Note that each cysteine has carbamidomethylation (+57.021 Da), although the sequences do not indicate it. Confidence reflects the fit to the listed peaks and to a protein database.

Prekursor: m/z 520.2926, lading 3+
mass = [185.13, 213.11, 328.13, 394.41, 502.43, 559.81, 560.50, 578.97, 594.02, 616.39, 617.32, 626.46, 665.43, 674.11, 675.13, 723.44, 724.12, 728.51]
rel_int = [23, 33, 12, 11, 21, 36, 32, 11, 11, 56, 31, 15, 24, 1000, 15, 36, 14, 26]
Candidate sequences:
1) LVDLANKPDWFLK (0.90)
Modified residues: none
Chemical formula: C75H115N17O19
Calculated mass: 1557.8555 Da
Error: +0.3 ppm
Share of listed intensity explained: 85%
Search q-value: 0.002
Organism: Oryza sativa
Precursor neutral mass: 1557.856 Da
Order taken from the database: A5-K13
Peak annotations: 185.13 = a2, 213.11 = b2, 328.13 = b3, 559.81 = y9++, 616.39 = y10++, 674.11 = y11++, 723.44 = y12++

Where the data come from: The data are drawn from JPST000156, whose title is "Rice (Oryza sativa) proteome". Sample source (organism): Oryza sativa. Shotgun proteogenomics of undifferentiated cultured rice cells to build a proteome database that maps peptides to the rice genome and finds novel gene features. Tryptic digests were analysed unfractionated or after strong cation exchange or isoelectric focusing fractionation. Recorded for this sample: material: undifferentiated cultured cells; extract: tryptic digest. Digested with trypsin. Acquisition was done on LTQ Orbitrap. Fragment masses are of low resolution, good to about 0.5 m/z.